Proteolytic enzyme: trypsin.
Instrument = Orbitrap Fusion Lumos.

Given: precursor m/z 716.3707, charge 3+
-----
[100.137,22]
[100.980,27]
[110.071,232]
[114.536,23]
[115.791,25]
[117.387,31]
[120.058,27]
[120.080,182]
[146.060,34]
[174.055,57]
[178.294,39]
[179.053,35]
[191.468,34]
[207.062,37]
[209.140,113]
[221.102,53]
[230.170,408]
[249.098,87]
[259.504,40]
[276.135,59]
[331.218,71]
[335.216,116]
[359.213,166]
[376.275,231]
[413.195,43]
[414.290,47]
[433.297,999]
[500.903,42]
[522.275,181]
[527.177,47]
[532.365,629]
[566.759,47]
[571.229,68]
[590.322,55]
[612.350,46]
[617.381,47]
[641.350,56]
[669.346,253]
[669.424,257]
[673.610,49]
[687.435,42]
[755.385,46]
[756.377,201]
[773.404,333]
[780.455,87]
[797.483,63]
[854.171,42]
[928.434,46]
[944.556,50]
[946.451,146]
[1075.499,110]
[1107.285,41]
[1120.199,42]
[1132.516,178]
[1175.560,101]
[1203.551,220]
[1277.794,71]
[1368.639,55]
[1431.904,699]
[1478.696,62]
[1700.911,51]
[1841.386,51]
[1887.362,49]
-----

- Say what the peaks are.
  433.297 -> y2, 532.365 -> y3, 230.170 -> tag ion, 669.424 -> y4, 669.346 -> b3, 110.071 -> immonium H, 376.275 -> y1, 1203.551 -> b8, 756.377 -> b4, 120.080 -> immonium F, 522.275 -> b2, 1132.516 -> b7, 359.213 -> b1, 946.451 -> b5, 335.216 -> y4²⁺, 1075.499 -> b6, 1175.560 -> a8, 780.455 -> y5-NH3, 331.218 -> a1, 797.483 -> y5, 276.135 -> FQ internal, 641.350 -> a3, 944.556 -> y6, 928.434 -> b5-H2O, 413.195 -> FQH internal

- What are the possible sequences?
  (tmt)-EYFSW(kyn)EGAFQHVGK(tmt)
Est. probability: 90%

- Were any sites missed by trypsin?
  Missed cleavages: none.